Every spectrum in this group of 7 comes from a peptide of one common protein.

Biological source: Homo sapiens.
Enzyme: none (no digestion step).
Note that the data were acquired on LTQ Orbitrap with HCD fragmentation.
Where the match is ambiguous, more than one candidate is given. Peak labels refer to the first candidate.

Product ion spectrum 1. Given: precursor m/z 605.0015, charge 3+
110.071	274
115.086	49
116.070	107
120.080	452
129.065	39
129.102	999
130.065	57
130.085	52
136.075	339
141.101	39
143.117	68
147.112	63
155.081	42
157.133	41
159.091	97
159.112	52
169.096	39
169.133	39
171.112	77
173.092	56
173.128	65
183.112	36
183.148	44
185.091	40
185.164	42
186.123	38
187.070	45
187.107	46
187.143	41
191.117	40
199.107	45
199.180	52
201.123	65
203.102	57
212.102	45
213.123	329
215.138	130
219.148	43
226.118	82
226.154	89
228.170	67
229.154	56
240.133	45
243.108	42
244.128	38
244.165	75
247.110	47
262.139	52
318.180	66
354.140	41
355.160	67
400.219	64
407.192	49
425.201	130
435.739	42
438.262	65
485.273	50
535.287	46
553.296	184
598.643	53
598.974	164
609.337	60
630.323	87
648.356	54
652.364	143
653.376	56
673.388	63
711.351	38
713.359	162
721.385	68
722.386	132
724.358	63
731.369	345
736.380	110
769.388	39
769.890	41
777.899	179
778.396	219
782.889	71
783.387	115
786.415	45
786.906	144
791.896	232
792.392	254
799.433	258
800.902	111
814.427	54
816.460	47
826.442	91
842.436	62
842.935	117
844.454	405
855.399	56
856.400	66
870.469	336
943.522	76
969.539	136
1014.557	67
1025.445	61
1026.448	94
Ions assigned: immonium F 120.080, y1-H2O 129.102, y1-NH3 130.085, immonium Y 136.075, y1 147.112, b3-NH3²⁺ 169.096, b2 226.154, y2-H2O 244.128, y2 262.139, int VAF 318.180, int PQE 355.160, y6²⁺ 400.219, y3-H2O 407.192, y3 425.201, y7²⁺ 435.739, y8²⁺ 485.273, y4-H2O 535.287, y4 553.296, b5 630.323, y5 652.364, b6-H2O 713.359, y12-H2O²⁺ 721.385, b6 731.369, y6 799.433, a7 816.460, b7-H2O 826.442, b7 844.454, y7 870.469, b8 943.522, y8 969.539, b9 1014.557
Rank 1: KPQEFTIVAFVKYDK
Assignment confidence: firm, 99%
Also possible: n/a

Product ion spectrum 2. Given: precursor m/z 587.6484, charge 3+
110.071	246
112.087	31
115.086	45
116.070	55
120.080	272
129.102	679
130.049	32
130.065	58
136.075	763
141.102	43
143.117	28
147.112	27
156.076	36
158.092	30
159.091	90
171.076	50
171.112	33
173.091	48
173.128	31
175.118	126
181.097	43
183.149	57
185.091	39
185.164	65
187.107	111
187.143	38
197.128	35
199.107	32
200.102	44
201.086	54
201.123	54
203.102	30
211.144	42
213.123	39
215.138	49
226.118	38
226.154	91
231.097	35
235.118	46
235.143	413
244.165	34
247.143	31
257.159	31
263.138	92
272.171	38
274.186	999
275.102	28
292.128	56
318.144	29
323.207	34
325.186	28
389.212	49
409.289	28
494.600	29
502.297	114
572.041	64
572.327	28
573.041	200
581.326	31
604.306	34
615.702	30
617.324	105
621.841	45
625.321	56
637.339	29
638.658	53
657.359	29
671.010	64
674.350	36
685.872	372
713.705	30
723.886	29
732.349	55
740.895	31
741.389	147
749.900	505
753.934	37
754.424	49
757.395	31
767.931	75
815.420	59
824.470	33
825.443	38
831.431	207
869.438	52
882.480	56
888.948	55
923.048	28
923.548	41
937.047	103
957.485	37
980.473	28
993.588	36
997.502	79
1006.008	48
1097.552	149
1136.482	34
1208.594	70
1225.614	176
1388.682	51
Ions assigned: immonium R-NH3 112.087, immonium Y 136.075, y1-NH3 158.092, y1 175.118, a2 235.143, y2-NH3 257.159, b2 263.138, y2 274.186, int YQ 292.128, y3 389.212, y4 502.297, y5 617.324, y10²⁺ 621.841, y11²⁺ 657.359, y12²⁺ 685.872, y6 732.349, y13-H2O²⁺ 740.895, y13-NH3²⁺ 741.389, y13²⁺ 749.900, y14²⁺ 831.431
Rank 1: VYQGAIRQIDDIDVR
Assignment confidence: firm, 99%
Also possible: n/a

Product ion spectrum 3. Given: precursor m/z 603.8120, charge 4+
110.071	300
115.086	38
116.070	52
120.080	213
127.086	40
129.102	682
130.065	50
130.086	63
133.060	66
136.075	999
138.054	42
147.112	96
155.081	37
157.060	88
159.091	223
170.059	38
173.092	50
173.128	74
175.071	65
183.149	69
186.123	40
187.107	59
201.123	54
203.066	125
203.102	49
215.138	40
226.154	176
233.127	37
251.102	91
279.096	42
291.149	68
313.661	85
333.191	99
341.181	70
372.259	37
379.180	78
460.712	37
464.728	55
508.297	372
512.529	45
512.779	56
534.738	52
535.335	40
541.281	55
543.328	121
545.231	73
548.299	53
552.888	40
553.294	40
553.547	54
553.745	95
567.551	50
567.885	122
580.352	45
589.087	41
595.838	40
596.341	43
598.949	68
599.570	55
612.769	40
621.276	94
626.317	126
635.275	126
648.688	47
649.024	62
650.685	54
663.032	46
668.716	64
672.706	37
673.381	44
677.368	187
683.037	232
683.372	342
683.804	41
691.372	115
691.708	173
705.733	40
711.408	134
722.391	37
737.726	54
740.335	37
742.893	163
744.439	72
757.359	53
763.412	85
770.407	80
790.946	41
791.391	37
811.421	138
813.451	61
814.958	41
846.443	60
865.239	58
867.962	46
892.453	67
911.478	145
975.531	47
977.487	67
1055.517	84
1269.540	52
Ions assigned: immonium H 110.071, y1 116.070, immonium Y 136.075, a2 175.071, y3²⁺ 186.123, b2 203.066, y2 215.138, b8²⁺ 464.728, y4 508.297, y17⁴⁺ 512.529, y17⁴⁺ M+1 512.779, y13³⁺ 541.281, y18⁴⁺ 553.294, y18⁴⁺ M+1 553.547, y10²⁺ 595.838, y10²⁺ M+1 596.341, y16³⁺ 650.685, y11²⁺ 677.368, y17³⁺ 683.037, y17³⁺ M+1 683.372, y12²⁺ 742.893, b7 791.391, y13²⁺ 811.421, y14²⁺ 867.962, y15²⁺ 911.478, y16²⁺ 975.531
Rank 1: SDYPKSLHMYANRLLDHRVP
Assignment confidence: firm, 99%
Also possible: n/a
Apparently also in the isolation window: QGRFHMYEGYPLWK [z=3] - y1 147.112, y2 333.191, y4 543.328, b5 626.317, b6 757.359, y6 763.412, y7 892.453, y8 1055.517, b10 1269.540

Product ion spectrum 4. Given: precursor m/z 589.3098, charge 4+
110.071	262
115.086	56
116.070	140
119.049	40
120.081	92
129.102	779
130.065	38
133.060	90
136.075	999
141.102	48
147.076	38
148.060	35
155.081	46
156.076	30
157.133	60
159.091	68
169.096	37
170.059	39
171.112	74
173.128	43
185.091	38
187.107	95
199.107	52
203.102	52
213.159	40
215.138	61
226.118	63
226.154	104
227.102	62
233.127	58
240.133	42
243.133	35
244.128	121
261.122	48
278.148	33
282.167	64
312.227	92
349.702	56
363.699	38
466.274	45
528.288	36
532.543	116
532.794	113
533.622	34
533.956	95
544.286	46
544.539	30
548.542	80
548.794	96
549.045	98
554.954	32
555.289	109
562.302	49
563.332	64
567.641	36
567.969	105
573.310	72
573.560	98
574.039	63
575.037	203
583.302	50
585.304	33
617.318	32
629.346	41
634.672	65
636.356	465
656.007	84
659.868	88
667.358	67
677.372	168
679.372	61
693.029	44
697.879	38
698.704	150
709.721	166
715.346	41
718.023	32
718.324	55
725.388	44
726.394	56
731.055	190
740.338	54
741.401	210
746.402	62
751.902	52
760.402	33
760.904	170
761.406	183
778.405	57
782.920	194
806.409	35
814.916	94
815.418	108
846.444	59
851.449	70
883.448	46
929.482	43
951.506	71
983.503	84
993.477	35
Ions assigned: immonium H 110.071, immonium Y 136.075, y1 147.076, y2-H2O 226.118, y2-NH3 227.102, a2 233.127, y2 244.128, b2 261.122, b6²⁺ 363.699, int KSLH 466.274, y18⁴⁺ 548.542, y18⁴⁺ M+1 548.794, y18⁴⁺ M+2 549.045, int PKSLH 563.332, parent-CH4SO⁴⁺ 573.310, parent-CH4SO⁴⁺ M+1 573.560, y5 636.356, y16³⁺ 656.007, y11²⁺ 659.868, y17³⁺ 698.704, b6 726.394, y18³⁺ 731.055, y12²⁺ 741.401, y13-CH4SO²⁺ 782.920, y13-NH3²⁺ 806.409, y13²⁺ 814.916, y13²⁺ M+1 815.418, y14-CH4SO²⁺ 851.449, y14²⁺ 883.448, y16-CH4SO²⁺ 951.506, y16²⁺ 983.503
Rank 1: YPKSLHM[Oxidation]YANRLLDHRVPQ
Assignment confidence: firm, 99%
Also possible: n/a

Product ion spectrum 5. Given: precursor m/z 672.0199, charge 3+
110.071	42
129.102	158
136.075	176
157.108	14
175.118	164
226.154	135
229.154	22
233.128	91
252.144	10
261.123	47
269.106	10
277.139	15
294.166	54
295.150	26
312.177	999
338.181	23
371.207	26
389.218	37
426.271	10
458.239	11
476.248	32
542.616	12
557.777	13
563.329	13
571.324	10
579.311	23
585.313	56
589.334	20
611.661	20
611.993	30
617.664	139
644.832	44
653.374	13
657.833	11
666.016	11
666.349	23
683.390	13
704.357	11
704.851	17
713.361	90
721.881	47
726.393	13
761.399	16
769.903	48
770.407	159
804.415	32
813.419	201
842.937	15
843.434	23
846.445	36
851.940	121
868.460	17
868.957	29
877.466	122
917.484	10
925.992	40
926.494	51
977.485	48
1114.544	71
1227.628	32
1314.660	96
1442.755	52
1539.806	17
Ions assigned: immonium H 110.071, immonium Y 136.075, y1-H2O 157.108, y1 175.118, int PK 226.154, a2 233.128, b2 261.123, int HM 269.106, y2-H2O 294.166, y2-NH3 295.150, y2 312.177, int SLH 338.181, b3-H2O 371.207, b3 389.218, int PKSL 426.271, b4-H2O 458.239, b4 476.248, y13³⁺ 542.616, int PKSLH 563.329, b5-H2O 571.324, y9²⁺ 579.311, y14³⁺ 585.313, b5 589.334, y15³⁺ 617.664, y10²⁺ 644.832, y5 653.374, parent-H2O³⁺ 666.016, parent-NH3³⁺ 666.349, y11-H2O²⁺ 704.357, y11-NH3²⁺ 704.851, y11²⁺ 713.361, b6 726.393, y12²⁺ 769.903, y13-H2O²⁺ 804.415, y13²⁺ 813.419, b14-H2O²⁺ 842.937, b14-NH3²⁺ 843.434, b14²⁺ 851.940, y14-H2O²⁺ 868.460, y14-NH3²⁺ 868.957, y14²⁺ 877.466, y15-NH3²⁺ 917.484, y15²⁺ 925.992, y15²⁺ M+1 926.494
Rank 1: YPKSLHMYANRLLDHR
Assignment confidence: firm, 99%
Also possible: n/a

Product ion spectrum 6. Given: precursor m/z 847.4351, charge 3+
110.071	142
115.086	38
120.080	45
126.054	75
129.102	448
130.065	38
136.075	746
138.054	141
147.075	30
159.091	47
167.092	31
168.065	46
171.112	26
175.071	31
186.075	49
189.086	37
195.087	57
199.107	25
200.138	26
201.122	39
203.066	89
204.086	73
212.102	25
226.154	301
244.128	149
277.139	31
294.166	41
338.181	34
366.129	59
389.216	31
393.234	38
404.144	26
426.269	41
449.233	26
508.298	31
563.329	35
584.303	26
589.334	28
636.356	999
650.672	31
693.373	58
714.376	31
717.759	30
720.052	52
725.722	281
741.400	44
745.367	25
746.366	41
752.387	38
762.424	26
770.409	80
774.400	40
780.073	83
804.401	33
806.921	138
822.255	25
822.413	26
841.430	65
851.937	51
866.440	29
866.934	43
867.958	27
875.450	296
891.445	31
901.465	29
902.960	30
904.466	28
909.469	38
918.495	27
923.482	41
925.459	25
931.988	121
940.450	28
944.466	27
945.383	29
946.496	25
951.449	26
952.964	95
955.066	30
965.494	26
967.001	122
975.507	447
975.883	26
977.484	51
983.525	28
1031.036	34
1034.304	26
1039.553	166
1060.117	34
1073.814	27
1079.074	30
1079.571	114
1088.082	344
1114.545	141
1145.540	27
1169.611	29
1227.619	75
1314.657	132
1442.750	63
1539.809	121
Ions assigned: immonium H 110.071, immonium Y 136.075, y1 147.075, a2 175.071, int SL 201.122, b2 203.066, int PK 226.154, y2 244.128, int HR 294.166, int SLH 338.181, b3 366.129, int YPK 389.216, int HRV 393.234, int PKSL 426.269, int PKSLH 563.329, y5 636.356, y18³⁺ 725.722, y12²⁺ 741.400, y19³⁺ 780.073, y13²⁺ 806.921, parent-H2O³⁺ 841.430, y14-H2O²⁺ 866.440, y14-NH3²⁺ 866.934, y14²⁺ 875.450, y15-NH3²⁺ 923.482, y15²⁺ 931.988, b16²⁺ 952.964, y16-NH3²⁺ 967.001, y16²⁺ 975.507, y17-NH3²⁺ 1031.036, y17²⁺ 1039.553, y18-H2O²⁺ 1079.074, y18-NH3²⁺ 1079.571, y18²⁺ 1088.082, y19²⁺ 1169.611
Rank 1: SDYPKSLHMYANRLLDHRVPQ
Assignment confidence: firm, 99%
Also possible: n/a

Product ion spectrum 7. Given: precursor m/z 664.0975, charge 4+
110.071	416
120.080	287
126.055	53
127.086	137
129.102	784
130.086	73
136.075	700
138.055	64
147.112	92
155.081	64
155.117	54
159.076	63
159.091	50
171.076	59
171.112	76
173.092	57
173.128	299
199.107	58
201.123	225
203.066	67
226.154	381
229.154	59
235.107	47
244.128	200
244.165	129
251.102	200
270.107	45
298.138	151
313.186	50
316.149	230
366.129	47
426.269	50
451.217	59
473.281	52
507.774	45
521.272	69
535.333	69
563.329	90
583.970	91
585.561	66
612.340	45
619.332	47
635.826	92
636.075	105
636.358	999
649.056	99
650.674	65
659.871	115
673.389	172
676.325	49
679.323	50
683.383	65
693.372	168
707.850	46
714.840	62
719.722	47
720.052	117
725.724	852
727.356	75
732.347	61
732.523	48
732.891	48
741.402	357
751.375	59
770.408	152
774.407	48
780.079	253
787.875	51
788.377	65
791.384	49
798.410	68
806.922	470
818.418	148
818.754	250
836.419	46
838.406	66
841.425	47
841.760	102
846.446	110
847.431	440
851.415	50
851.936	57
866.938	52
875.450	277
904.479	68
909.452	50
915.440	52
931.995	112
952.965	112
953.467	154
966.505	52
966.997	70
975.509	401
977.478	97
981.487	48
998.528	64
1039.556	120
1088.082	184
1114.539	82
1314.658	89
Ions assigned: immonium H 110.071, immonium Y 136.075, a2 173.128, b2 201.123, int SD 203.066, int PK 226.154, int YA 235.107, y2 244.128, b3-H2O 298.138, int PKS 313.186, b3 316.149, int SDY 366.129, int PKSL 426.269, b9²⁺ 521.272, int PKSLH 563.329, y14³⁺ 583.970, y5-NH3 619.332, y21⁴⁺ 635.826, y21⁴⁺ M+1 636.075, y5 636.358, y16³⁺ 650.674, y11²⁺ 659.871, y17³⁺ 693.372, y18³⁺ 725.724, y12-NH3²⁺ 732.891, y12²⁺ 741.402, y19³⁺ 780.079, b7 791.384, y13-NH3²⁺ 798.410, y13²⁺ 806.922, y20³⁺ 818.418, y20³⁺ M+1 818.754, y21³⁺ 847.431, y14-NH3²⁺ 866.938, y14²⁺ 875.450, b8 904.479, y15²⁺ 931.995, y16-H2O²⁺ 966.505, y16-NH3²⁺ 966.997, y16²⁺ 975.509, y17²⁺ 1039.556, y18²⁺ 1088.082
Rank 1: LSDYPKSLHMYANRLLDHRVPQ
Assignment confidence: firm, 99%
Also possible: n/a

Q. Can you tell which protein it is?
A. Apolipoprotein B-100 (APOB, P04114).